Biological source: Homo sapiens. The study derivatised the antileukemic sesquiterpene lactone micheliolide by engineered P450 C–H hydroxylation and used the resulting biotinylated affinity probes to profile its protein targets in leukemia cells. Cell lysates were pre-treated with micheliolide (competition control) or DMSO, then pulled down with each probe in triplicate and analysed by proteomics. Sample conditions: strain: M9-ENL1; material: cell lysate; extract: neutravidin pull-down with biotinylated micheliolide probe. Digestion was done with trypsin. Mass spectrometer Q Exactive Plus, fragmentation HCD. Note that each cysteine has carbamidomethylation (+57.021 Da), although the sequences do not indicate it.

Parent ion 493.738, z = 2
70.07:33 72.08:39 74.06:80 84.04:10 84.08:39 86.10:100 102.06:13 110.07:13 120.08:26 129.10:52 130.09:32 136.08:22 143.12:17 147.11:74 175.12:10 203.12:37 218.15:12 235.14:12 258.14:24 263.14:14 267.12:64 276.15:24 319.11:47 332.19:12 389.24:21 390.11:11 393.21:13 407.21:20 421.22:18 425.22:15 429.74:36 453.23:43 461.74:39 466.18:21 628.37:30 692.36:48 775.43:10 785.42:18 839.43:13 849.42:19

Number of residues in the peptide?
8 amino acid residues.

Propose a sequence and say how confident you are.
M(+15.99)FGM(+15.99)VLEK
P(correct): 0.99

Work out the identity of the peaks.
72.08: immonium V | 84.04: immonium E-H2O | 84.08: immonium K-NH3 | 86.10: immonium L/I | 102.06: immonium E | 120.08: immonium F | 129.10: y1-H2O | 130.09: y1-NH3 | 147.11: y1 | 258.14: y2-H2O | 267.12: a2 | 276.15: y2 | 389.24: y3 | 461.74: precursor-CH4SO 2+ | 628.37: y6-CH4SO | 692.36: y6 | 775.43: y7-CH4SO | 839.43: y7

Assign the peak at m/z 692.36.
mz=692.36; ion=y6; description=the last 6 residues (GMVLEK), charge 1+

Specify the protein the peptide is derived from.
Exportin-2 (CSE1L, P55060), residues 817 to 824.